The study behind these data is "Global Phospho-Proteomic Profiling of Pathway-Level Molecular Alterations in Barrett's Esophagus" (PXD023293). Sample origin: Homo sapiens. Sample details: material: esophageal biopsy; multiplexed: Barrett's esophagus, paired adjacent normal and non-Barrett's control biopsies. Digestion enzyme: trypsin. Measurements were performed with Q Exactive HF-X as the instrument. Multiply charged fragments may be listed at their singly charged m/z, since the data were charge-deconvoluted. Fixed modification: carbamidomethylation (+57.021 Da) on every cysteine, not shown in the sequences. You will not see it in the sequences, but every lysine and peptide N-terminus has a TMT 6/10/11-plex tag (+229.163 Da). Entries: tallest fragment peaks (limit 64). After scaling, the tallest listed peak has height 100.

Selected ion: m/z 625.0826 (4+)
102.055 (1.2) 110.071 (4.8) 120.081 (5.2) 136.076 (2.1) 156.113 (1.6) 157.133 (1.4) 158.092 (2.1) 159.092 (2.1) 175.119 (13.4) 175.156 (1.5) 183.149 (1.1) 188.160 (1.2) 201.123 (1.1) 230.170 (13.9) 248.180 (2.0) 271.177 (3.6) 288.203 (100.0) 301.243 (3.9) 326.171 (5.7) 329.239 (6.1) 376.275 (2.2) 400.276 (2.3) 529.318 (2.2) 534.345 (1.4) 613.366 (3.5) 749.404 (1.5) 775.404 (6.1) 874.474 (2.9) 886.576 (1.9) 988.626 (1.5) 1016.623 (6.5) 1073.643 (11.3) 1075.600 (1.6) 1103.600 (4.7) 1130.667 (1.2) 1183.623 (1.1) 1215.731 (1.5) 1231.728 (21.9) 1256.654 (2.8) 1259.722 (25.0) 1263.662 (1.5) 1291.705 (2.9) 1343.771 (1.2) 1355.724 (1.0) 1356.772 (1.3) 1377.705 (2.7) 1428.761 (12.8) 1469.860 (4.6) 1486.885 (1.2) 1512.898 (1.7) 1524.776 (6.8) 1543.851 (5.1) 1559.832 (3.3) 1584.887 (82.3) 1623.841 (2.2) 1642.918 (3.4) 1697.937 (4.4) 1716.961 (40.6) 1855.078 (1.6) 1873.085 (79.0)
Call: LDTSEVVFNSKEQGSWGR
Confidence: highly likely, 90%
Mods: only the fixed ones
Monoisotopic mass: 2496.3014 Da
Backbone bonds with an ion: 6 of 17
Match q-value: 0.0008
Species: Homo sapiens
Peak labels:
m/z 102.055: imm(E)
m/z 120.081: imm(F)
m/z 158.092: y1-NH3
m/z 159.092: imm(W)
m/z 175.119: y1
m/z 230.170: intact tag
m/z 775.404: b5
m/z 874.474: b6
m/z 1263.662: y9
m/z 1377.705: y10
m/z 1524.776: y11
m/z 1623.841: y12